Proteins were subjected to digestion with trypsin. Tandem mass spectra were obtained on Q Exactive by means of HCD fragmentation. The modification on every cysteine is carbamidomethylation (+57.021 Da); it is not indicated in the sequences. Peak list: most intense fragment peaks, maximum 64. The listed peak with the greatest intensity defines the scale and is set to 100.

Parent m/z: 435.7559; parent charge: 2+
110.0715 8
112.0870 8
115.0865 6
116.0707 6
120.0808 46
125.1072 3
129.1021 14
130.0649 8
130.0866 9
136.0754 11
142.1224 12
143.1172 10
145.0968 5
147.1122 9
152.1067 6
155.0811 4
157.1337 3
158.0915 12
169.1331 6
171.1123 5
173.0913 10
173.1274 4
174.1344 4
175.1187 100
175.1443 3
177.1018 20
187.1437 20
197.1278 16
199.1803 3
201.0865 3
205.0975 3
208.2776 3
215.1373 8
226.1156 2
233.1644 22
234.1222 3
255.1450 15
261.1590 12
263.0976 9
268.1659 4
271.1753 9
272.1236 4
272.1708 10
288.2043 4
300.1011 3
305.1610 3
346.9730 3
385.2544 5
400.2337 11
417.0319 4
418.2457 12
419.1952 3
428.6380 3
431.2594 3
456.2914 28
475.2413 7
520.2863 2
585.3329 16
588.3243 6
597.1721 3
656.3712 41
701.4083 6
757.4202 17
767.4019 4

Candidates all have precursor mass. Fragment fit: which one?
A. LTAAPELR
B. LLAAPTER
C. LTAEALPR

Option C, LTAEALPR. b and y ions matched to peaks: 6 for A, 2 for B and 8 for C.

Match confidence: confident
Peak assignments: 175.1187: y1 | 656.3712: y6 | 456.2914: y4 | 187.1437: a2 | 757.4202: y7 | 585.3329: y5 | 197.1278: b2-H2O | 255.1450: y2-NH3 | 158.0915: y1-NH3 | 173.0913: int(TA) | 272.1708: y2 | 112.0870: imm. R-NH3 | 215.1373: b2 | 385.2544: y3 | 145.0968: int(TA-CO) | 272.1236: int(AEA) | 268.1659: b3-H2O | 155.0811: int(TA-H2O) | 201.0865: int(AE)